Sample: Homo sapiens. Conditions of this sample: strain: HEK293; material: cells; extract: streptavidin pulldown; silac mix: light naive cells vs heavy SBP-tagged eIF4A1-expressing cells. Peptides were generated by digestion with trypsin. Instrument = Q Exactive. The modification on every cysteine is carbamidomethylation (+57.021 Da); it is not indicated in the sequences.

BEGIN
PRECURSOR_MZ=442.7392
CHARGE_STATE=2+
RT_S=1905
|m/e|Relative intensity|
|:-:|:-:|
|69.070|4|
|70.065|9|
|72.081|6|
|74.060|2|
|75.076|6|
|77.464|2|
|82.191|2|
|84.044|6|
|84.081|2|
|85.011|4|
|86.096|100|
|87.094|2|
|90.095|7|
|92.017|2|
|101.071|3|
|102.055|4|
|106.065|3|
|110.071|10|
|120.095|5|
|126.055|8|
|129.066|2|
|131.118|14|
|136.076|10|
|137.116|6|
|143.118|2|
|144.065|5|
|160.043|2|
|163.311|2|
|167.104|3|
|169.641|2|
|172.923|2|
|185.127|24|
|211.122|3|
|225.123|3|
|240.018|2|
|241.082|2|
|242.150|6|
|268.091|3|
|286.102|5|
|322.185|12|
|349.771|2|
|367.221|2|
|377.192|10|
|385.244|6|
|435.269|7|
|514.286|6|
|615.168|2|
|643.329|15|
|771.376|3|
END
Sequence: IQEESLR[Label:13C(6)15N(4)]
ID confidence: more likely than not
Other contenders: LQEESLR[Label:13C(6)15N(4)], less likely
Mass alone cannot separate the I and L versions.
Precursor neutral mass: 883.464 Da
Peak assignments for the first candidate: 84.044 [Imm-E-H2O], 86.096 [Imm-L/I], 101.071 [Imm-Q], 102.055 [Imm-E], 185.127 [y1], 225.123 [b2-NH3], 242.150 [b2], 377.192 [y6-H2O²⁺], 385.244 [y3], 514.286 [y4], 643.329 [y5]